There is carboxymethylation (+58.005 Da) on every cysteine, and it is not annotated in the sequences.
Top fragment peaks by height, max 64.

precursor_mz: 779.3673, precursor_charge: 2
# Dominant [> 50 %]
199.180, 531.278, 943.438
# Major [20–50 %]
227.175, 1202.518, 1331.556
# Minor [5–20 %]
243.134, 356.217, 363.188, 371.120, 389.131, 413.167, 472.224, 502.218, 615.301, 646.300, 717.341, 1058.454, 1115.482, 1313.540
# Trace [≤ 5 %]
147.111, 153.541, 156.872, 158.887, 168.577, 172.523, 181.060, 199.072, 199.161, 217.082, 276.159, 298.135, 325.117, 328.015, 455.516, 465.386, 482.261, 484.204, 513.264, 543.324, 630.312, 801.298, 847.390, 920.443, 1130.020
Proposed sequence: LLESGDPEADPASEK (secure, 99%)
Modified residues: none | Elemental formula: C65H104N16O28 | Calculated mass: 1556.7206 Da | Matched intensity: 86% | Cleavages seen: 11 of 14 | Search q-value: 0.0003 | From protein: Gap junction beta-3 protein (Gjb3, P28231) | Location: 245-259 | Stretches of unproven order: P7-E8, P11-A12
Peak annotations: 147.11 -> y1, 276.16 -> y2, 363.19 -> y3, 531.28 -> y5, 646.30 -> y6, 717.34 -> y7, 943.44 -> y9, 472.22 -> y9++, 1058.45 -> y10, 1115.48 -> y11, 1202.52 -> y12, 1331.56 -> y13, 227.18 -> b2, 356.22 -> b3, 615.30 -> b6, 513.26 -> y5-H2O, 1313.54 -> y13-H2O, 482.26 -> b5-H2O, 199.18 -> a2, 199.07 -> int ES-H2O, 217.08 -> int ES, 243.13 -> int LE, 389.13 -> int ESGD, 413.17 -> int DPEA

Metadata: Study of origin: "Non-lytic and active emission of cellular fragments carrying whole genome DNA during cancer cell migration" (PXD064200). Species of origin: Mus musculus. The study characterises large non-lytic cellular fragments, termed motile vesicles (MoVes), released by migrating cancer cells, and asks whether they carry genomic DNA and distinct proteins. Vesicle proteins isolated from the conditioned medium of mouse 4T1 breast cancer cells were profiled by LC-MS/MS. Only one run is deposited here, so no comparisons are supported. Proteolytic enzyme: trypsin. MS used: Orbitrap Fusion.